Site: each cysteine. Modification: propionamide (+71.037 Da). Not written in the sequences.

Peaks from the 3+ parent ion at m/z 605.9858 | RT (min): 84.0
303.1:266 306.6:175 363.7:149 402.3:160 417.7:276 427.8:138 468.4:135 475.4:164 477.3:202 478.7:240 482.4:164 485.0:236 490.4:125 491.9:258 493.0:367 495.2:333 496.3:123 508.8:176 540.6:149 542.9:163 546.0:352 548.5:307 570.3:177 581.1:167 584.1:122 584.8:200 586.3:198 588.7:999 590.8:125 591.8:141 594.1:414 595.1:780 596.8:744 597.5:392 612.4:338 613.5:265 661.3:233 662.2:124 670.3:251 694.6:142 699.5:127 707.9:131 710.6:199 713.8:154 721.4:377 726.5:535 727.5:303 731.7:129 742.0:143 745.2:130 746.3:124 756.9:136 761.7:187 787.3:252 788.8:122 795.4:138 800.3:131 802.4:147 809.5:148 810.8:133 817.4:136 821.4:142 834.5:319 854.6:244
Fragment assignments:
- y2, 303.1
- y3, 402.3
- y5, 612.4
- y6, 726.5
- y7, 854.6
- y7^2, 427.8
- y8^2, 491.9
- y9^2, 548.5
- y11^2, 661.3
- y13^2, 761.7
- b4, 495.2
- b6, 721.4
- b7, 834.5
- b7^2, 417.7
- b9^2, 546.0
- b12^2, 707.9
- b10-18^2, 594.1
- b4 isotope, 496.3
- y6 isotope, 727.5
First choice: FM[+15.9949]SLPELQQNPLVQR
P(correct): 0.99
Other contenders: n/a
Calculated mass: 1814.9349 Da | Explained intensity: 35% | Cleavage: one end was not made by the enzyme | Stretches of unproven order: F1-M2, S3-L4, P5-E6, P11-L12, Q14-R15

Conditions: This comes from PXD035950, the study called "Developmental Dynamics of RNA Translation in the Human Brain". The sample originates from Homo sapiens. Sample conditions: material: neurons. The protease used was trypsin. Mass spectrometer: LTQ Orbitrap Velos. Fragmentation method: CID. Expect fragment mass errors of up to 0.5 m/z.